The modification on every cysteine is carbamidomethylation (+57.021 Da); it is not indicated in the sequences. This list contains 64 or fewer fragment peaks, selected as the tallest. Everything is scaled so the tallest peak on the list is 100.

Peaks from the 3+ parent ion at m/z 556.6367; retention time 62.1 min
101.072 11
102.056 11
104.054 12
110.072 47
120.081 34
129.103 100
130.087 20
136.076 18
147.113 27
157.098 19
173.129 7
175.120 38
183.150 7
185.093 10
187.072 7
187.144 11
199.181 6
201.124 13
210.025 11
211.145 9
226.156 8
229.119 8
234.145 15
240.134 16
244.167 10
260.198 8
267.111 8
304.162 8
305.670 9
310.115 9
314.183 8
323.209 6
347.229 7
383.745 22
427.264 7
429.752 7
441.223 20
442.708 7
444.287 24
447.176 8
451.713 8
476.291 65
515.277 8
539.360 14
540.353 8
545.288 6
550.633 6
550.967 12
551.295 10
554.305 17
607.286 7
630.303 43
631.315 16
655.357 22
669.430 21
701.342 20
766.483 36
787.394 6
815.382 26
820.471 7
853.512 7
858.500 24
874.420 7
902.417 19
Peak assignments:
mz,ion
147.113,y1 +K
234.145,y2 +S
347.229,y3 +L
444.287,y4 +P
669.430,y6 +PK
766.483,y7 +P
383.745,y7 2+
853.512,y8 +S
427.264,y8 2+
515.277,b5
630.303,b6 +D
701.342,b7 +A
815.382,b8 +N
902.417,b9 +S
451.713,b9 2+
129.103,y1-H2O
130.087,y1-NH3
442.708,b9-H2O 2+
787.394,a8
874.420,a9
550.633,p-H2O 3+
323.209,int. PPK
104.054,immonium M
550.967,p-H2O 3+ M+1
Interpretation: RVGMADANSPPKPLSK (very strong, 99%)
Modified residues: none
Calculated mass: 1666.8825 Da
Error: +3.5 ppm
Explained intensity: 44%
Bond coverage: 10 of 15
Source protein: DNA (cytosine-5)-methyltransferase 1 (DNMT1, P26358)
Protein positions: 119-134
Organism: Homo sapiens

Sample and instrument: The sample derives from Homo sapiens. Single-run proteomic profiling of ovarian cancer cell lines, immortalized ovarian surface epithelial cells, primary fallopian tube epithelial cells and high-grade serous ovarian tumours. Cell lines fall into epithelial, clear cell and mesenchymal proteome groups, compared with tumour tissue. Experimental condition: material: cell line; strain: IGROV1CP. Digestion was done with trypsin. MS2 fragmentation method: HCD.